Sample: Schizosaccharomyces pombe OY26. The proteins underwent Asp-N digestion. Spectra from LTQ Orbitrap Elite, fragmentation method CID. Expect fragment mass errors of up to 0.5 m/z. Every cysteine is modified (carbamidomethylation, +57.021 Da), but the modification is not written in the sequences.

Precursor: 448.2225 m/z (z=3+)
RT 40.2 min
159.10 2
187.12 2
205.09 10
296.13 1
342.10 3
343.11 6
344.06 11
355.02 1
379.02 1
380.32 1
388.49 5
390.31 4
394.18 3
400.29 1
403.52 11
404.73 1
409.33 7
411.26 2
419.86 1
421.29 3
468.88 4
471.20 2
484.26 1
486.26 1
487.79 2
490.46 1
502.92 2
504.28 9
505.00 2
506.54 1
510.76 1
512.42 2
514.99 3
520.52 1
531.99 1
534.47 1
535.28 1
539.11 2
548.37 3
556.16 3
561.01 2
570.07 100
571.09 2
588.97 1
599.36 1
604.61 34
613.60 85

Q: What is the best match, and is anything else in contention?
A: {"DRAKHGGVDAMSV": 0.99}

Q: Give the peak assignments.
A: 205.09 [y2] | 343.11 [b3] | 471.20 [b4] | 468.88 [b9++] | 504.28 [b10++] | 570.07 [b11++] | 613.60 [b12++] | 403.52 [b12-H2O+++ or b12-NH3+++] | 604.61 [b12-H2O++ or b12-NH3++]

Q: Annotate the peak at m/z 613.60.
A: m/z 613.60: b12++, the first 12 residues (DRAKHGGVDAMS), charge 2+.

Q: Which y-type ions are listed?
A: y2.